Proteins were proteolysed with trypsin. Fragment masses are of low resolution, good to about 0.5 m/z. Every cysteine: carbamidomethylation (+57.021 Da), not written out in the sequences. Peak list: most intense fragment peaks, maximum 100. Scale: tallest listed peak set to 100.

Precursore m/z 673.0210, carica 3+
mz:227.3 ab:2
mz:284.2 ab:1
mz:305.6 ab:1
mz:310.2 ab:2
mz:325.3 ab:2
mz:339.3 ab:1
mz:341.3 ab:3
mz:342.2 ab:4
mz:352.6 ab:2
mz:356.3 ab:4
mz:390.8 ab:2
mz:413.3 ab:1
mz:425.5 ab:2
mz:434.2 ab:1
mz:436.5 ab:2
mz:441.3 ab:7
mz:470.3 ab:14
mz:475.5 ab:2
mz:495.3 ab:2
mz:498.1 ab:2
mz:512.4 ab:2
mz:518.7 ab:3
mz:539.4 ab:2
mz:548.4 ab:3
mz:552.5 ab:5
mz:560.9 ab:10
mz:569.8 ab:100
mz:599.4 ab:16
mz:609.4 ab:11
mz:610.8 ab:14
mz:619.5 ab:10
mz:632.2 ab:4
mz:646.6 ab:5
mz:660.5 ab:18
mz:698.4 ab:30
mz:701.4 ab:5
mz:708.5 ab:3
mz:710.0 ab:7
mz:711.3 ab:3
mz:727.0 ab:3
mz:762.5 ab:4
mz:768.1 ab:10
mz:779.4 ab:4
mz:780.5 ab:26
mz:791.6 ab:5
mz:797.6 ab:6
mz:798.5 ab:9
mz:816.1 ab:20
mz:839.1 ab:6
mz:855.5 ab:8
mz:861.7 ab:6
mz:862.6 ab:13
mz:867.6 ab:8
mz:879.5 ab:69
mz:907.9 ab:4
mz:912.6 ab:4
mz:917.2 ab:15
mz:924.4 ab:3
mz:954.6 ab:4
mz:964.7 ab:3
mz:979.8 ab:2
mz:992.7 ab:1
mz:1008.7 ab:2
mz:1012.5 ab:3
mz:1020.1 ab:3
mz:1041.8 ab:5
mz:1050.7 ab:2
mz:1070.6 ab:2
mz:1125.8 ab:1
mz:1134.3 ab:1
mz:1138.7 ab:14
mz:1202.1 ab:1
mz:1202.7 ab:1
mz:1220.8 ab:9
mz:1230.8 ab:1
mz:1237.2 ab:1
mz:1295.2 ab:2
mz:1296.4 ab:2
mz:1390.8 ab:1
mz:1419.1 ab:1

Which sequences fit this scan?
QNLPVLDVPEDVVEEGVR[+10.0083] - confident

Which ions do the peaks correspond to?
ion	m/z
y(3)	341.3
y(4)	470.3
y(5)	599.4
y(6)	698.4
y(7)	797.6
y(8)	912.6
y(10)	1138.7
y(10)^2+	569.8
y(11)^2+	619.5
b(3)	356.3
b(5)	552.5
b(7)	780.5
b(8)	879.5
b(11)	1220.8
b(12)^2+	660.5
b(13)^2+	710.0
b(15)^2+	839.1
b(16)^2+	867.6
b(17)^2+	917.2
y(7)-H2O	779.4
y(9)-H2O^2+	512.4
y(10)-H2O^2+	560.9
b(7)-H2O	762.5
b(8)-NH3	862.6

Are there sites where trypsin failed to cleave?
None present.